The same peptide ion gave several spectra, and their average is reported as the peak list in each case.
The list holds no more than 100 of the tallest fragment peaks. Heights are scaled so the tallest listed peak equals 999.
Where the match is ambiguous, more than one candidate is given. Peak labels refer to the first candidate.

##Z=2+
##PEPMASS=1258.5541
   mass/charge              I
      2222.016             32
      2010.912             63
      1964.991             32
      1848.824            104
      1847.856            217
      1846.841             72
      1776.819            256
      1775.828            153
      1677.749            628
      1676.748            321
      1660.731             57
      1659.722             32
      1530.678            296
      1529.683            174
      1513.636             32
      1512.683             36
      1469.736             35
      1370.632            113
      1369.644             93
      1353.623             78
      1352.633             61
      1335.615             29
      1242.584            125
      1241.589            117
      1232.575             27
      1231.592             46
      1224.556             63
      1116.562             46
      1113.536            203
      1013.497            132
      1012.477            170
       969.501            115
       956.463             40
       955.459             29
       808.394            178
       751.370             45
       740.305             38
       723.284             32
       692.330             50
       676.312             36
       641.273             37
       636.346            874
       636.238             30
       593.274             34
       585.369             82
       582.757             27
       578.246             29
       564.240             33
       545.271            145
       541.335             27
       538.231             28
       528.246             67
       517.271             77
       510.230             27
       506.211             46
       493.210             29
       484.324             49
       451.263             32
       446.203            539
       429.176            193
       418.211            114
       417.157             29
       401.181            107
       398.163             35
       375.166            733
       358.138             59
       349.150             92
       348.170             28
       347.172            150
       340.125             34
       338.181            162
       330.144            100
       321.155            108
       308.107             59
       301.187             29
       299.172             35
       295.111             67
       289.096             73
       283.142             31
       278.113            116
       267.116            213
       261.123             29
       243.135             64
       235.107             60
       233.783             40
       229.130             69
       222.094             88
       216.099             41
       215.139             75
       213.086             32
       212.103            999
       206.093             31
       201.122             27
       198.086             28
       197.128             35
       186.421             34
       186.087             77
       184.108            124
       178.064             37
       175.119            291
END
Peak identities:
- y1 +R, 175.12
- y2 +Y, 338.18
- y3 +I, 451.26
- y5 +GQ, 636.35
- y6 +D, 751.37
- y7 +G, 808.39
- y8 +F, 955.46
- y9 +G, 1012.48
- y10 +T, 1113.54
- y11 +Q(deam), 1242.58
- y12 +Q, 1370.63
- y13 +C(cam), 1530.68
- y14 +F, 1677.75
- y15 +V, 1776.82
- y16 +A, 1847.86
- y17 +Y, 2010.91
- y19 +PN, 2222.02
- b2 +MY, 295.11
- b4 +PN, 506.21
- b6 +YA, 740.31
- y2-NH3, 321.16
- y11-H2O, 1224.56
- y12-H2O, 1352.63
- y12-NH3, 1353.62
- y13-H2O, 1512.68
- y13-NH3, 1513.64
- y14-H2O, 1659.72
- y14-NH3, 1660.73
- b6-NH3, 723.28
- a2, 267.12
- int. PN-CO, 184.11
- int. GQ, 186.09
- int. PN, 212.10
- int. YA, 235.11
- int. YP, 261.12
- int. NY, 278.11
- int. C(cam)Q, 289.10
- int. GQI, 299.17
- int. FC(cam), 308.11
- int. NYA, 349.15
- int. GDGQ, 358.14
- int. YPN, 375.17
- int. PNYA, 446.20
- int. YPNY, 538.23
- int. PNYAV, 545.27
- int. PNYAVF, 692.33
- y9 13C, 1013.50
Ranked matches:
1. MYPNYAVFC(cam)QQ(deam)TGFGDGQIYR: 65%
2. MYPNYAVFC(cam)Q(deam)QTGFGDGQIYR: 30%

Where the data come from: The sample under study is from Escherichia coli. Method used for fragmentation: HCD.